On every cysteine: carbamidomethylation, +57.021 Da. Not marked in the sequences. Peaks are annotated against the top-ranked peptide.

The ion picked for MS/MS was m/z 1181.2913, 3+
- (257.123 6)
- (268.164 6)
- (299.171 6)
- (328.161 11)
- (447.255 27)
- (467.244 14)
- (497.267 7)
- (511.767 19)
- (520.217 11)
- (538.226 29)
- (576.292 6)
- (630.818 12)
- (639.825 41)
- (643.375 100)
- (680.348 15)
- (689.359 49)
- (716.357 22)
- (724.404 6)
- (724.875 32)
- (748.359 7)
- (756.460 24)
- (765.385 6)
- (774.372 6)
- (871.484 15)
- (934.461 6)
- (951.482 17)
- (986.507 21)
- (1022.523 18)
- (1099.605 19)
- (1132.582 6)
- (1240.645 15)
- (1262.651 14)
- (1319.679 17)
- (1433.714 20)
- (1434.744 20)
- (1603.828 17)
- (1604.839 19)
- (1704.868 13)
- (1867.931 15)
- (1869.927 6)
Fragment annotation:
y4: 447.255
y6 +PV: 643.375
y7 +L: 756.460
y8 +D: 871.484
y9 +D: 986.507
y10 +L: 1099.605
y11 +Y: 1262.651
y12 +G: 1319.679
y13 +N: 1433.714
y15 +GI: 1603.828
y16 +T: 1704.868
y17 +Y: 1867.931
y17 2+: 934.461
b7: 765.385
b9 +SV: 951.482
b10 +A: 1022.523
b5-NH3: 538.226
b7-NH3: 748.359
b11-H2O: 1132.582
int QQ: 257.123
int VAQ: 299.171
int AQQ: 328.161
int PVSNV: 497.267
y15 iso1: 1604.839
Top hit: QPQNSPLSVAQQVALIYTGINGYLDDLPVSNVK, probability 0.90
PTMs: none
Chemical formula: C158H253N41O51
Cleavages seen: 15 of 32
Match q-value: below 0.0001
From protein: ATP synthase subunit alpha, chloroplastic (atpA, A0T0F1)
Organism: Phaeodactylum tricornutum
Neutral mass: 3540.852 Da
Residues whose order the peaks leave open: Q1-L7, S8-V9, Q11-I16, G19-I20, P28-V29, S30-K33

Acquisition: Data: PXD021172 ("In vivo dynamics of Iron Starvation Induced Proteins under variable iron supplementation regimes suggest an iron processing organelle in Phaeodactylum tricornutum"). The sample was prepared from Phaeodactylum tricornutum. Conditions of this sample: material: cells. Proteins were proteolysed with trypsin. MS/MS acquired on Q Exactive Plus.